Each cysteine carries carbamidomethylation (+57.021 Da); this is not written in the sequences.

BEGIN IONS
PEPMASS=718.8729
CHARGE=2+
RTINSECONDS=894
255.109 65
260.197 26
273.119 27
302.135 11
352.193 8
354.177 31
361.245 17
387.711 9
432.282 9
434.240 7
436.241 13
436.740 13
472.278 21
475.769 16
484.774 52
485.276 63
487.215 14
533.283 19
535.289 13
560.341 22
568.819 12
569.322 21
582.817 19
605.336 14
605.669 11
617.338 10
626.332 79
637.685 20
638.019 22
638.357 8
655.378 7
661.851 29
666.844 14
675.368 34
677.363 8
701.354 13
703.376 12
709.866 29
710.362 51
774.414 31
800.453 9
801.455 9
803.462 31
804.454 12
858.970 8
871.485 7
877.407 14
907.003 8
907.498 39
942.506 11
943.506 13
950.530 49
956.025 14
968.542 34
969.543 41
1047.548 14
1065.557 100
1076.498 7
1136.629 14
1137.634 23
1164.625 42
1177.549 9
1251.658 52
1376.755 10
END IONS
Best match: NASVDFKDQATLK
Posterior probability: 0.99
PTMs: none
Calculated mass: 1435.7307 Da
Mass error: +0.4 ppm
Intensity explained: 56%
Bond coverage: 11 of 12
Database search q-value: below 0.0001
Protein: Small ribosomal subunit protein bS18 (rpsR, Q1D290)
Location: 74-86
Species: Myxococcus xanthus
Measured neutral mass: 1435.731 Da
Interpreted peaks: 1065.557 (y9+), 626.332 (y11++), 255.109 (b3-H2O+), 1251.658 (y11+), 710.362 (precursor-NH3++), 950.530 (y8+), 1164.625 (y10+), 675.368 (y6+), 803.462 (y7+), 354.177 (b4-H2O+), 709.866 (precursor-H2O++), 661.851 (y12++), 273.119 (b3+), 260.197 (y2+), 560.341 (y5+), 533.283 (y9++), 582.817 (y10++), 361.245 (y3+), 475.769 (y8++), 487.215 (b5+), 1047.548 (y9-H2O+), 877.407 (b8+), 302.135 (internal SVD), 1177.549 (b11+), 432.282 (y4+), 1076.498 (b10+)

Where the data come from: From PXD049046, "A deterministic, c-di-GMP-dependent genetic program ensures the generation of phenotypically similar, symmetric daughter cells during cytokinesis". The sample was obtained from Myxococcus xanthus. Sample conditions: material: cells; treatment: biotin 100 µM and cephalexin 35 µg/ml; time: 4 h; medium: 1% CTT liquid medium; extract: streptavidin enrichment of biotinylated proteins, on-bead tryptic digest. Proteolysis was carried out with trypsin. How were the spectra acquired? On Orbitrap Exploris 480, using HCD.